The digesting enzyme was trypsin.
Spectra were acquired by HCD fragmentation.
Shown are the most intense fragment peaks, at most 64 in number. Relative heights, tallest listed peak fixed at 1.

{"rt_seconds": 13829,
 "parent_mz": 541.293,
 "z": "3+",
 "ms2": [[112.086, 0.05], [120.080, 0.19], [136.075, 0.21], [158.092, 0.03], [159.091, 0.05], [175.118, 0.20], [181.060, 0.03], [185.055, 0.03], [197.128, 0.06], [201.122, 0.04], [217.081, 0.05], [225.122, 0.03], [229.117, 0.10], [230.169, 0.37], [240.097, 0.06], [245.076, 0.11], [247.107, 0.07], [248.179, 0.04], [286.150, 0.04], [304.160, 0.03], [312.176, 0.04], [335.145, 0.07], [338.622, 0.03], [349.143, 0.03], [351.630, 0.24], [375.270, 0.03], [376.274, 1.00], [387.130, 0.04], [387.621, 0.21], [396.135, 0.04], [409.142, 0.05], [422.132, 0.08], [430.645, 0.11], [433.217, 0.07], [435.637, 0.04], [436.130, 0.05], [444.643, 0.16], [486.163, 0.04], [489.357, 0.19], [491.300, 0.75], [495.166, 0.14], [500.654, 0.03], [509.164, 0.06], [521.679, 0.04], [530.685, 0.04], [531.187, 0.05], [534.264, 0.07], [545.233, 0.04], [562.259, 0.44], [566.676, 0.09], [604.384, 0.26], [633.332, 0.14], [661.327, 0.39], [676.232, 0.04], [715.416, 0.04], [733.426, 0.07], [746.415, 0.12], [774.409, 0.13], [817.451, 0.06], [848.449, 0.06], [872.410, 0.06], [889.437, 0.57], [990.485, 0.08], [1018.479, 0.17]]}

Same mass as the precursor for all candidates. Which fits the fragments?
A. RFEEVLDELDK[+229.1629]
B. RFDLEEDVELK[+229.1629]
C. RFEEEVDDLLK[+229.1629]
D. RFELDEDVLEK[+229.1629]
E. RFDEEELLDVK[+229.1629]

(A)
Matching the b and y ions to the spectrum gives 11 for A, 3 for B, 4 for C, 3 for D and 1 for E.

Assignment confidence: 99%
Peak labels:
m/z 376.274: y1 +K[+229.1629]
m/z 491.300: y2 +D
m/z 604.384: y3 +L
m/z 733.426: y4 +E
m/z 848.449: y5 +D
m/z 433.217: b3 +RFE
m/z 562.259: b4 +E
m/z 661.327: b5 +V
m/z 774.409: b6 +L
m/z 889.437: b7 +D
m/z 1018.479: b8 +E
m/z 715.416: y4-H2O
m/z 545.233: b4-NH3
m/z 872.410: b7-NH3
m/z 534.264: a4
m/z 633.332: a5
m/z 746.415: a6
m/z 990.485: a8
m/z 201.122: internal EV-CO
m/z 217.081: internal DE-CO
m/z 229.117: internal EV
m/z 245.076: internal DE
m/z 112.086: imm(R-NH3)
m/z 120.080: imm(F)
m/z 230.169: whole tag